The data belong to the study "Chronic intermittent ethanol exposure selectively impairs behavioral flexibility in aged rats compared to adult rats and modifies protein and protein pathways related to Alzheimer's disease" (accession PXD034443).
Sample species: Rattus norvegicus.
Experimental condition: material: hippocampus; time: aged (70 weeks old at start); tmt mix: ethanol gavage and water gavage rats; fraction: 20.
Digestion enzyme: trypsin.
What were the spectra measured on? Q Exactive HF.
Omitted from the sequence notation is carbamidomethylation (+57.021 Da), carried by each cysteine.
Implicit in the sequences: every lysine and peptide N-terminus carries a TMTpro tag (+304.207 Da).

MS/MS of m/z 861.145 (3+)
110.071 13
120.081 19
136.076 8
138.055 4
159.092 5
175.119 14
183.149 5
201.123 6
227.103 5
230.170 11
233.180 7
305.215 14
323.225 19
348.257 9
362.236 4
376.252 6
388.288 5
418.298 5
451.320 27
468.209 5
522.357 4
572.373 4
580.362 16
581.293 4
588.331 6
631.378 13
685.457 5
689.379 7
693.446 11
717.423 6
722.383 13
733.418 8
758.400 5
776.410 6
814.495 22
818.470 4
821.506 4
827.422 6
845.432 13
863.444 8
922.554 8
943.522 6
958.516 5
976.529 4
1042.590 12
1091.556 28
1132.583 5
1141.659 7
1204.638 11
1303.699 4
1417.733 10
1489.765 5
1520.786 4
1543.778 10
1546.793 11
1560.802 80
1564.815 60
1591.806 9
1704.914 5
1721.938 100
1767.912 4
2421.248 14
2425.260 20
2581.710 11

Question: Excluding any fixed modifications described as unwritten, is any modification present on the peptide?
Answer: None.

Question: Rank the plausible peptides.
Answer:
- GPETSSLDLVDIQTQLEK [99%]

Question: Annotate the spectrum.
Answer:
- 305.215: whole tag
- 362.236: b1+
- 451.320: y1+
- 580.362: y2+
- 588.331: b3+
- 689.379: b4+
- 693.446: y3+
- 758.400: b5-H2O+
- 776.410: b5+
- 821.506: y4+
- 845.432: b6-H2O+
- 863.444: b6+
- 922.554: y5+
- 958.516: b7-H2O+
- 976.529: b7+
- 1091.556: b8+
- 1204.638: b9+
- 1303.699: b10+

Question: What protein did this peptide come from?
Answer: Peroxisomal biogenesis factor 5-like (Pex5l, A0ABK0LBC1), residues 136 to 153.

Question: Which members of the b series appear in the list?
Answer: b1, b3, b4, b5, b6, b7, b8, b9 and b10.

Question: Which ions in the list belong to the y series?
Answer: y1, y2, y3, y4 and y5.

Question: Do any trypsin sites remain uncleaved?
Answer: The peptide contains none.